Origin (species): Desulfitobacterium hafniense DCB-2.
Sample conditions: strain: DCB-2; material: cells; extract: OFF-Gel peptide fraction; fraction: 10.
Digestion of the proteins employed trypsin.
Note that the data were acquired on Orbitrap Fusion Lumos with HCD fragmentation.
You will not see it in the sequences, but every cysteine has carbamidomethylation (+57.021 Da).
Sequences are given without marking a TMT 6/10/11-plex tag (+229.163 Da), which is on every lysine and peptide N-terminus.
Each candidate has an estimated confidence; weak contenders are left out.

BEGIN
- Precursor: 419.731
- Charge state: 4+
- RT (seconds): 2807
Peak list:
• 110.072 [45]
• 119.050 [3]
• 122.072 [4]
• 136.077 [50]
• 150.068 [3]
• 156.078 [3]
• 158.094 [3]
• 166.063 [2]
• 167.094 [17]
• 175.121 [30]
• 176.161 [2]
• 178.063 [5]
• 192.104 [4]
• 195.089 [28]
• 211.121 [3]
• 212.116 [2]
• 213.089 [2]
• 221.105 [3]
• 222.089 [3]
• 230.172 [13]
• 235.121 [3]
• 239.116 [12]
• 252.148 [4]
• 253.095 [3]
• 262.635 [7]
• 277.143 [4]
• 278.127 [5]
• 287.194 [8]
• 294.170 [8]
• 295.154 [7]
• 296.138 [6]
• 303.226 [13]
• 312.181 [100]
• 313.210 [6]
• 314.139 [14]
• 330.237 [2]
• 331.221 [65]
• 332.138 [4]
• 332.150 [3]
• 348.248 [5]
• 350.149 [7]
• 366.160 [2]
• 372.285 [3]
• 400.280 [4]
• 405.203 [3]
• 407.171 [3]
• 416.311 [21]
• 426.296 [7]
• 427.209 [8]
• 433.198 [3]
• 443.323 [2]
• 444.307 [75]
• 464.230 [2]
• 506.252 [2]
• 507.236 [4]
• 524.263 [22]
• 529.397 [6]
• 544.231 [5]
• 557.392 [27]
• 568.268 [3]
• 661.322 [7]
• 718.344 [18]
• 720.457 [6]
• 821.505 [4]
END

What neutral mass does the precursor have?
It is 1674.895 Da, since (m/z − 1.00728) × 4 gives that value.

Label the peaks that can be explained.
y1 +R (175.121) | y2 +H (312.181) | y3 +D (427.209) | y4 +P (524.263) | y4++ (262.635) | y5 +H (661.322) | y6 +G (718.344) | b1 +T (331.221) | b2 +I (444.307) | b3 +I (557.392) | b4 +Y (720.457) | b5 +T (821.505) | y1-NH3 (158.094) | y2-H2O (294.170) | y2-NH3 (295.154) | y4-H2O (506.252) | y4-NH3 (507.236) | b2-H2O (426.296) | a1 (303.226) | a2 (416.311) | a3 (529.397) | internal-HG-CO (167.094) | internal-HG (195.089) | internal-TH-CO (211.121) | internal-PD (213.089) | internal-TH-H2O (221.105) | internal-HP (235.121) | internal-TH (239.116) | internal-DH (253.095) | internal-THG-H2O (278.127) | internal-THG (296.138) | internal-HGH (332.150) | internal-HPD (350.149) | internal-GHPD (407.171) | internal-THGH (433.198) | immonium H (110.072) | immonium Y (136.077) | intact tag (230.172)

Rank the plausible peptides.
TIIYTHGHPDHR
Match probability: 0.99
Other candidates: none